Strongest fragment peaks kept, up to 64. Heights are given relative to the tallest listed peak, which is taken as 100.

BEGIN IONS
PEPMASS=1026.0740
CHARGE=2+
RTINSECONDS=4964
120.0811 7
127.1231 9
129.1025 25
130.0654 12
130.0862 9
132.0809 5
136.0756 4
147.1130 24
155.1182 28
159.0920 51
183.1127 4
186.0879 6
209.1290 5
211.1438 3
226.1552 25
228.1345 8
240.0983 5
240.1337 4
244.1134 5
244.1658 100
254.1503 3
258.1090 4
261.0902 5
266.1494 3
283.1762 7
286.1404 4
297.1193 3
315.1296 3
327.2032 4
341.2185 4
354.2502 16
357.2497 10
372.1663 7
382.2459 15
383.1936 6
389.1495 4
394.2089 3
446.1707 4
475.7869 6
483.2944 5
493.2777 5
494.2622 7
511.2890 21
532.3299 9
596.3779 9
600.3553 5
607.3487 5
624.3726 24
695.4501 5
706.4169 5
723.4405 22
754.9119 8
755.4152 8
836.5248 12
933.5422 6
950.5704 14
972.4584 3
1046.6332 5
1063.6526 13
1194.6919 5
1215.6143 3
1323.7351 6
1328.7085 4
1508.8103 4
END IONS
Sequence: (+26.02)-KAGVEIVLNLMEQGWIPK
Conf.: moderate, 75%
Fragment annotation: 147.1130 (y1), 244.1658 (y2), 357.2497 (y3), 600.3553 (y5), 1215.6143 (y10), 1328.7085 (y11), 155.1182 (b1), 226.1552 (b2), 283.1762 (b3), 382.2459 (b4), 511.2890 (b5), 624.3726 (b6), 723.4405 (b7), 836.5248 (b8), 950.5704 (b9), 475.7869 (b9(2+)), 1063.6526 (b10), 532.3299 (b10(2+)), 1194.6919 (b11), 1323.7351 (b12), 1508.8103 (b14), 754.9119 (b14(2+)), 129.1025 (y1-18), 130.0862 (y1-17), 209.1290 (b2-17), 266.1494 (b3-17), 493.2777 (b5-18), 494.2622 (b5-17), 607.3487 (b6-17), 706.4169 (b7-17), 933.5422 (b9-17), 1046.6332 (b10-17), 127.1231 (a1), 354.2502 (a4), 483.2944 (a5), 596.3779 (a6), 695.4501 (a7), 186.0879 (int QG), 211.1438 (int IP), 228.1345 (int LN), 240.0983 (int EQ-18), 258.1090 (int EQ), 261.0902 (int ME), 286.1404 (int GVE), 297.1193 (int EQG-18), 315.1296 (int EQG), 327.2032 (int VLN), 341.2185 (int LNL), 372.1663 (int QGW), 389.1495 (int MEQ), 446.1707 (int MEQG), 159.0920 (imm(W)), 755.4152 (b14(2+) iso1)

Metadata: The sample comes from Treponema denticola ATCC 35405. Experimental condition: strain: ATCC 35405. The digesting enzyme was trypsin. Instrument used: Q Exactive. Fragmentation used: HCD.